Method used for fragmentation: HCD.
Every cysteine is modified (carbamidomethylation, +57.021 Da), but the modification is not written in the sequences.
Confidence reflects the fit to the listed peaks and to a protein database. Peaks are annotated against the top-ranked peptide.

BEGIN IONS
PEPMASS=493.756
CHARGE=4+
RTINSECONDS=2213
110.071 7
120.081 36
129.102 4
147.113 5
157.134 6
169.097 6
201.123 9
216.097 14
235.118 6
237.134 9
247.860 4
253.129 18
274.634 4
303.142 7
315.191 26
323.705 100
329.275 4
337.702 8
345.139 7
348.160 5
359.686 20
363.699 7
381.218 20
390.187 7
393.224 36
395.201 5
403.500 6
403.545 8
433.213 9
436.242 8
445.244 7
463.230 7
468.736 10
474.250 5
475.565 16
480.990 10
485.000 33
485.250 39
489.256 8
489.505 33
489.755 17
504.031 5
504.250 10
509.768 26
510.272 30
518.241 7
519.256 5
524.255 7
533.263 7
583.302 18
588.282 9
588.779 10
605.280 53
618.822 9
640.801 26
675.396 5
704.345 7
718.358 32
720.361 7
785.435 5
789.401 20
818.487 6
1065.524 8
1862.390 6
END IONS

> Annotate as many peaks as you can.
y2 +PH (253.129); y3 +H (390.187); y4 +Q (518.241); y5 +S (605.280); y5²⁺ (303.142); y6 +L (718.358); y6²⁺ (359.686); y7 +A (789.401); y7²⁺ (395.201); y8²⁺ +F (468.736); y9 +E (1065.524); y9²⁺ (533.263); y11²⁺ +SQ (640.801); b2 +HV (237.134); y2-H2O (235.118); y9-H2O²⁺ (524.255); y10-H2O²⁺ (588.282); y10-NH3²⁺ (588.779); b6-NH3 (675.396); b6-H2O²⁺ (337.702); b7-H2O²⁺ (381.218); b8-H2O²⁺ (445.244); b9-H2O²⁺ (509.768); b10-H2O²⁺ (583.302); b11-H2O²⁺ (618.822); prec-H2O⁴⁺ (489.256); prec-NH3⁴⁺ (489.505); internal LS (201.123); internal SQ (216.097); internal SQE (345.139); imm H (110.071); imm F (120.081); prec-NH3⁴⁺+i (489.755); b9-H2O²⁺+i (510.272)

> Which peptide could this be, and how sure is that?
HVIQTLSQEFALSQHPH (0.99)

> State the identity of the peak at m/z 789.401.
That peak, m/z 789.401, is y7: the last 7 residues (ALSQHPH), charge 1+.

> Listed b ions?
b2.

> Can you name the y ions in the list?
y2, y3, y4, y5, y6, y7, y8, y9 and y11.